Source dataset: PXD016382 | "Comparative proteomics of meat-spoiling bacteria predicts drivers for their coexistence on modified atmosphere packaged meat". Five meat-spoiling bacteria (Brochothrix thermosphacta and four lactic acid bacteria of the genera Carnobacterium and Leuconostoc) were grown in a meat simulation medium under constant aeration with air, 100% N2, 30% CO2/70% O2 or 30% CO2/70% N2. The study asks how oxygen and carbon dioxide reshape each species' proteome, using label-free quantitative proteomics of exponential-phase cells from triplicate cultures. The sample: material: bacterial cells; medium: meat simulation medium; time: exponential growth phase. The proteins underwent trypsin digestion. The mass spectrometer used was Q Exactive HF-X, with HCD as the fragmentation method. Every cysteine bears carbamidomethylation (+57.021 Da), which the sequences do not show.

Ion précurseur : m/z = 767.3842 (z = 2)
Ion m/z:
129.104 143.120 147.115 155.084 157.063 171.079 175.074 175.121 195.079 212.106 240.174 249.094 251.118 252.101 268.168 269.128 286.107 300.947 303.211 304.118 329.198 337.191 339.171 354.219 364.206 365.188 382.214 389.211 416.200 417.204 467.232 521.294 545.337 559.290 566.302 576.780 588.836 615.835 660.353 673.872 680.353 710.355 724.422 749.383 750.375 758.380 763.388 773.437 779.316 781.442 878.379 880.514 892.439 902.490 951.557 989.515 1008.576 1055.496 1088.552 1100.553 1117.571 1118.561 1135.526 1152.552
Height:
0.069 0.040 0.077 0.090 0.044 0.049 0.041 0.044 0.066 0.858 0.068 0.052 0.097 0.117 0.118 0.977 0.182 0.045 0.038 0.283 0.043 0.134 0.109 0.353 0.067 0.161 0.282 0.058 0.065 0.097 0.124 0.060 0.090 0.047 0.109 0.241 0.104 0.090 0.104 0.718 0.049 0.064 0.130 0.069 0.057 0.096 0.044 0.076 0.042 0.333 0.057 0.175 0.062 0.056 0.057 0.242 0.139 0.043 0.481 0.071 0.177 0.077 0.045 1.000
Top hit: NPGIPYENQM[+15.9949]VQK 99%
Theoretical neutral mass: 1532.7293 Da | Precursor error: +16.0 ppm | Bonds covered: 8 of 12 | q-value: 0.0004 | Neutral mass: 1532.754 Da | Order not fixed by the main ion series: N8-Q12
Fragment assignments: 129.104: y1-H2O, 147.115: y1, 155.084: internal PG, 195.079: b2-NH3, 212.106: b2, 251.118: b3-H2O, 252.101: b3-NH3, 268.168: internal PGI, 269.128: b3, 354.219: a4, 364.206: b4-H2O, 365.188: b4-NH3, 382.214: b4, 576.780: y9^2, 710.355: y12^2, 758.380: precursor-H2O^2, 763.388: y6, 779.316: internal PYENQM[+15.9949], 892.439: y7, 1055.496: y8, 1088.552: y9-CH4SO, 1135.526: y9-NH3, 1152.552: y9